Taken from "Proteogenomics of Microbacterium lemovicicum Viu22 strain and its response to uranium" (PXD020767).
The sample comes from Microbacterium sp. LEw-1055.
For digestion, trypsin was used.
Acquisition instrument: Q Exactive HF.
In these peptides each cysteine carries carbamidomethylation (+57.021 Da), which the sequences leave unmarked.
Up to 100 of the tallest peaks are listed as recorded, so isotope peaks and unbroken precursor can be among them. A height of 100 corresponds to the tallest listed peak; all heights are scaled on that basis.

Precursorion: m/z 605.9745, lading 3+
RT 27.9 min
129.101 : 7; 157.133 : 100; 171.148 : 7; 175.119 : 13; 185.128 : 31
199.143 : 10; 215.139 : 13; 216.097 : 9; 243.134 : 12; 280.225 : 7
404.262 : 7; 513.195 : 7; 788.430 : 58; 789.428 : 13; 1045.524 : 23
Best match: AIIEESQGAEPGTETRK
Confidence: fairly confident, 90%
Modifications: none; Formula: C75H126N22O30; Mass error: +0.4 ppm; Matched intensity: 86%; Bond coverage: 4 of 16; Precursor neutral mass: 1814.902 Da
Peak annotations: 404.262 [y3 +TRK]; 788.430 [y7]; 1045.524 [y10 +GAE]; 185.128 [b2 +AI]; 129.101 [y1-18]; 157.133 [a2]; 215.139 [int. IE-28]; 216.097 [int. SQ]; 243.134 [int. IE]; 789.428 [y7 isotope]